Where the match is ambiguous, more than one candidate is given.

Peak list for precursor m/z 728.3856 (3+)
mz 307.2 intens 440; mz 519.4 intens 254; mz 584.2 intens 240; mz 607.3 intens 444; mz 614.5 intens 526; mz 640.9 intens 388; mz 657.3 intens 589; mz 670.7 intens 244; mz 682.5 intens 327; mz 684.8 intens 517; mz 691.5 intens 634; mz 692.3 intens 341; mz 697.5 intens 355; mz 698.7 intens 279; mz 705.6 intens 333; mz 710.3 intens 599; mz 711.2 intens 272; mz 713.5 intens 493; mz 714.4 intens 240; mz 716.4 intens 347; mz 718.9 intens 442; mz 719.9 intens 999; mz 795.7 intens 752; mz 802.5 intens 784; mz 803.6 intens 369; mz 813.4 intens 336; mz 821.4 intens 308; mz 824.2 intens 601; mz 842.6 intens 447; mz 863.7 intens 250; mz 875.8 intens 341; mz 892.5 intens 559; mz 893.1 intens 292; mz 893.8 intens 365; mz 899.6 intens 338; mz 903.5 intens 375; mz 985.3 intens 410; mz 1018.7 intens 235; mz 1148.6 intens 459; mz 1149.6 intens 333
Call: TLGKHPVSC[Carbamidomethyl]K[Carbamidomethyl]DTPGFIVNR (confidence 0.50); alternatively TLGKH[Carbamidomethyl]PVSC[Carbamidomethyl]KDTPGFIVNR (confidence 0.10); alternatively TLGK[Carbamidomethyl]HPVSC[Carbamidomethyl]KDTPGFIVNR (confidence 0.05)
Same sequence; the site is what is uncertain.
Peak identities for the first candidate:
802.5 y7
691.5 b12^2
824.2 y14^2
657.3 y17^3
892.5 y15^2
985.3 y17^2
640.9 b11^2
903.5 y8
803.6 y7 13C
705.6 y6
682.5 y11^2
519.4 b5-H2O
670.7 b18^3
1018.7 y9

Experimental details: Biological source: Mus musculus. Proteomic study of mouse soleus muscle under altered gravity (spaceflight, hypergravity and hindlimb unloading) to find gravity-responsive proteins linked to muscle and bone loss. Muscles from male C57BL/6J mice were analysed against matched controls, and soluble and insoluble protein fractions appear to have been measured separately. Cleaved with trypsin. Fragmentation by CID; spectra measured on LTQ Orbitrap Elite. Expect fragment mass errors of up to 0.5 m/z.